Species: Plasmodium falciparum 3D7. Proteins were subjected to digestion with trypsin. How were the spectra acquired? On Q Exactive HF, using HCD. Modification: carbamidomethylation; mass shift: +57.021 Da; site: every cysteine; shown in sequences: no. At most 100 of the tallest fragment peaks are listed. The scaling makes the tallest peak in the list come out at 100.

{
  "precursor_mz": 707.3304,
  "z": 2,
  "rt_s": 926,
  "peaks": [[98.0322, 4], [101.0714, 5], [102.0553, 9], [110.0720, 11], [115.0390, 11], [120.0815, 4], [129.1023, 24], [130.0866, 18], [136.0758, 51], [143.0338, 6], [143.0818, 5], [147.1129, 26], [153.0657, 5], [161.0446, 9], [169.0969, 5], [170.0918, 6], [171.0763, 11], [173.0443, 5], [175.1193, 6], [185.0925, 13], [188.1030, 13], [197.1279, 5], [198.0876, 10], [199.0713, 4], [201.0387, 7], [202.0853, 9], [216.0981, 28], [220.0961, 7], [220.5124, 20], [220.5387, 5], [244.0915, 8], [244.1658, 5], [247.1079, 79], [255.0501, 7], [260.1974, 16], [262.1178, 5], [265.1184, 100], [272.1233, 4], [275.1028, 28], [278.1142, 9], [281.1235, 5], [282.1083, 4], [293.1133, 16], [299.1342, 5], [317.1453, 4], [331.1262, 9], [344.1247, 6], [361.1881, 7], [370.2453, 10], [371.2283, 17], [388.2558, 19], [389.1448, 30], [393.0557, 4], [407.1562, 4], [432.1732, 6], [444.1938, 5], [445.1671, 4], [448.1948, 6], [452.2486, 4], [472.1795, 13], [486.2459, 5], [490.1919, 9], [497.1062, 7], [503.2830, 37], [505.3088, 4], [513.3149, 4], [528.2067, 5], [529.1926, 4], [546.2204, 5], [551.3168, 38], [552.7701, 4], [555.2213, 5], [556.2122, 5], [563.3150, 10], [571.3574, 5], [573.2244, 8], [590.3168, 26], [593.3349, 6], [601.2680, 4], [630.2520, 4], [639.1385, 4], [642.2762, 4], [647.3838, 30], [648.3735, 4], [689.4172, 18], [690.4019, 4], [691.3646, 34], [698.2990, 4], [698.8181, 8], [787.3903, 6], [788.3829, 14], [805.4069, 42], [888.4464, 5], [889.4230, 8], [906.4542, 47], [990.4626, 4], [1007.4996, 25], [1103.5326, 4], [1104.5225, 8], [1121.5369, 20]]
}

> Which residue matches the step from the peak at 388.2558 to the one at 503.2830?
The two peaks differ by 115.0272; this matches aspartate (D), residue mass 115.0269.

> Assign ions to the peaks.
147.1129  y1
260.1974  y2
388.2558  y3
503.2830  y4
590.3168  y5
691.3646  y6
805.4069  y7
906.4542  y8
1007.4996  y9
1121.5369  y10
293.1133  b2
407.1562  b3
129.1023  y1-H2O
130.0866  y1-NH3
370.2453  y3-H2O
371.2283  y3-NH3
787.3903  y7-H2O
788.3829  y7-NH3
888.4464  y8-H2O
889.4230  y8-NH3
1103.5326  y10-H2O
1104.5225  y10-NH3
275.1028  b2-H2O
389.1448  b3-H2O
490.1919  b4-H2O
102.0553  a1
265.1184  a2
698.8181  parent-NH3++
188.1030  int NT-CO
198.0876  int NT-H2O
216.0981  int NT
244.0915  int DQ
278.1142  int YN
299.1342  int NTT-H2O
317.1453  int NTT
331.1262  int SDQ
432.1732  int TSDQ
101.0714  Q immonium
136.0758  Y immonium

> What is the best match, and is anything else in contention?
1. EYNTTNTSDQLK (0.99)

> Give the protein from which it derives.
Uncharacterized protein (PF3D7_0704300, A0A143ZVW7), residues 1216 to 1227.

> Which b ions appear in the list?
b2 and b3.

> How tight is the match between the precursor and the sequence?
Theory gives m/z 707.3283; the error is then +3.0 ppm.

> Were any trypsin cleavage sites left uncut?
The peptide contains none.